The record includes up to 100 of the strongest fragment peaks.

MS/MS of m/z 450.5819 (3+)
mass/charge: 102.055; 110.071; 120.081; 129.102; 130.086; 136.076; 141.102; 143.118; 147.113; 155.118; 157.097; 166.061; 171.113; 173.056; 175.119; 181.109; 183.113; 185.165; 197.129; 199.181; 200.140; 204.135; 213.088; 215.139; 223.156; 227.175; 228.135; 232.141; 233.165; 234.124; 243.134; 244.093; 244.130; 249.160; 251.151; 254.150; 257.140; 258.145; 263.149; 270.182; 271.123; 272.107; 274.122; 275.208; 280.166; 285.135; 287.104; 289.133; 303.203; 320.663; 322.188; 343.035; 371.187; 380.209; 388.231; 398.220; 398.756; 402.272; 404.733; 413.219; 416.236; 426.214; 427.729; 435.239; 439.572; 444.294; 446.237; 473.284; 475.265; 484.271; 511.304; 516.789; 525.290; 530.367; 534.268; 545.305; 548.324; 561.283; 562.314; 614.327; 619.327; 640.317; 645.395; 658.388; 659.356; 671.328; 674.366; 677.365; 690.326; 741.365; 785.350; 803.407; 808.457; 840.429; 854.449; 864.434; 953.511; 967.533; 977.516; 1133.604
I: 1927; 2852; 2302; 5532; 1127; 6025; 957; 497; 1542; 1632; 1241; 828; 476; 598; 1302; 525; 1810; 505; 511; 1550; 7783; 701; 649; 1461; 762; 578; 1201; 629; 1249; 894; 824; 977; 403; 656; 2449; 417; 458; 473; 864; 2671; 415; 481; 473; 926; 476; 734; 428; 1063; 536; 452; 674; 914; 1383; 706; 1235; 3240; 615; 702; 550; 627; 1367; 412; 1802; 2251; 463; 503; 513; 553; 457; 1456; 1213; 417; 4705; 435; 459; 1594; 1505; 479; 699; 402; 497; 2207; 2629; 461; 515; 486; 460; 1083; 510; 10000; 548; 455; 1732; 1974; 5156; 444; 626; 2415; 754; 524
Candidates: not identified
Neutral mass: 1348.724 Da

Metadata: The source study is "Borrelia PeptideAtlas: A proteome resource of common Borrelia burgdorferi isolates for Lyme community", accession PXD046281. The sample under study is from Borreliella burgdorferi. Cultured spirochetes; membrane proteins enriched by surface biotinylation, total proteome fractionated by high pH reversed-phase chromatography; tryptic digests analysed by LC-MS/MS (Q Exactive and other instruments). Experimental condition: run type: fraction series; strain: B31-5A4; extract: total proteome, high pH reversed-phase fractionation; fraction: fraction 5.